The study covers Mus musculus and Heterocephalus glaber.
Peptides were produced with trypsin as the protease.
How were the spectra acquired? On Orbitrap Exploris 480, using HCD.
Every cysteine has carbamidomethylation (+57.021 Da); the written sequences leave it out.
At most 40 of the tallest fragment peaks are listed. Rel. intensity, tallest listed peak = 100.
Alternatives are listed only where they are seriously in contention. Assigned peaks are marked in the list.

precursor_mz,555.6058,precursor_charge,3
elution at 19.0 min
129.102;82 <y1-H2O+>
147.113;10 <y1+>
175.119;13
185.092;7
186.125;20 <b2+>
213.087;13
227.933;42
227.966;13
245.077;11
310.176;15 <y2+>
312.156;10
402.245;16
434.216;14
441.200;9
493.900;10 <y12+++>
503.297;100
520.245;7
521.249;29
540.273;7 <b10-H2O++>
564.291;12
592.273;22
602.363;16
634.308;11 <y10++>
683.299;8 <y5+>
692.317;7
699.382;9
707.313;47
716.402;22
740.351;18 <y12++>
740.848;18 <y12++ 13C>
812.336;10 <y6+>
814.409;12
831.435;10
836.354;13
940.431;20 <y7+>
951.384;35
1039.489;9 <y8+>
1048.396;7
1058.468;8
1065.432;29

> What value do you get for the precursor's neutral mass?
Computed: 1663.796 Da. Method: (m/z − 1.00728) × 3.

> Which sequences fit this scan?
1) GKPDVEVKEDEEYK | high, 99%
Looks chimeric with: RYNSADEDNVTQVR (3+, m/z 556.26): 175.119 y1+, 402.245 y3+, 434.216 b3+, 503.297 y4+, 521.249 b4+, 602.363 y5+, 707.313 b6+, 831.435 y7+, 836.354 b7+, 951.384 b8+, 1065.432 b9+